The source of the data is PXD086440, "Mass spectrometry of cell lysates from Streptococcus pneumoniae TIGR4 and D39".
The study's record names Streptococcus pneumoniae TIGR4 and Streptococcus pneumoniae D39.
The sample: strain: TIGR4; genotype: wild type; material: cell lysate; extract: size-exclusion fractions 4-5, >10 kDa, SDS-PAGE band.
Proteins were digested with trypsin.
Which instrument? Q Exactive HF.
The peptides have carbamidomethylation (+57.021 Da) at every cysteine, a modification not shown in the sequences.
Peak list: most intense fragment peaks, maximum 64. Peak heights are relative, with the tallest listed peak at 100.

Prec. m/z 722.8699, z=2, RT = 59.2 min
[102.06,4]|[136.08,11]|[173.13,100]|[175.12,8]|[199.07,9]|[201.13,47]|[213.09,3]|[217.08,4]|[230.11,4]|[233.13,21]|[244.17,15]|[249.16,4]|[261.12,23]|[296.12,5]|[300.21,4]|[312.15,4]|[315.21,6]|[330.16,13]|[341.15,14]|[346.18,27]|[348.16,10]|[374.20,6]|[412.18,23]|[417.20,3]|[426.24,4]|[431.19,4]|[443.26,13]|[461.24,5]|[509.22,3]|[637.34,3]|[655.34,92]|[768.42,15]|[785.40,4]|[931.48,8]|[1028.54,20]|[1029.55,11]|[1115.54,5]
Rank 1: SLESPYIPDQAPK
How sure: strong
Molecular formula: C65H101N15O22
Mass error: +0.5 ppm
Explained intensity: 72%
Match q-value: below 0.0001
Protein's organism: Streptococcus pneumoniae
Precursor neutral mass: 1443.725 Da
Order not fixed by the main ion series: S1-E3, P8-D9, P12-K13
Explained peaks:
a2 173.13
y6 655.34
int PY 261.12
int PDQA 412.18
y9 1028.54
y2 244.17
y7 768.42
int PDQ 341.15
y4 443.26
b3 330.16
Imm-Y 136.08
int SPY 348.16
y8 931.48
int PYI 374.20
y3 315.21
int SPYI 461.24
int ES 217.08
y4-NH3 426.24
Imm-E 102.06
b3-H2O 312.15
int PD 213.09
y6-H2O 637.34
b4 417.20